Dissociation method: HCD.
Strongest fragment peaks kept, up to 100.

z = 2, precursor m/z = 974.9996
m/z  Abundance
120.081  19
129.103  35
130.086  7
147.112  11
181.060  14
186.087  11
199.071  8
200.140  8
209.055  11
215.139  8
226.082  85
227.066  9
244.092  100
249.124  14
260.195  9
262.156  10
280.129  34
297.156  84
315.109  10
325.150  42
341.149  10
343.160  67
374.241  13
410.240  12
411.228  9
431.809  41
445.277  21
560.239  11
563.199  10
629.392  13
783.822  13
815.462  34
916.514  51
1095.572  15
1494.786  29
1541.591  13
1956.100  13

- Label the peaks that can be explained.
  [(147.11, "y(1) +K"), (260.20, "y(2) +L"), (374.24, "y(3) +N"), (445.28, "y(4) +A"), (629.39, "y(6) +AL"), (815.46, "y(8) +AD"), (916.51, "y(9) +T"), (244.09, "b(2) +EN"), (343.16, "b(3) +V"), (129.10, "y(1)-H2O"), (130.09, "y(1)-NH3"), (226.08, "b(2)-H2O"), (227.07, "b(2)-NH3"), (325.15, "b(3)-H2O"), (186.09, "internal-AN"), (215.14, "internal-LT"), (120.08, "imm(F)")]

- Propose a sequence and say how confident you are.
  ENVLSFDDLTADALANLK
Probability: 0.99

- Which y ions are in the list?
  y1, y2, y3, y4, y6, y8 and y9.

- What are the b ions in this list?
  b2 and b3.

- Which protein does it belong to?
  Serine--tRNA ligase, cytoplasmic (SARS1, P49591), residues 82 to 99.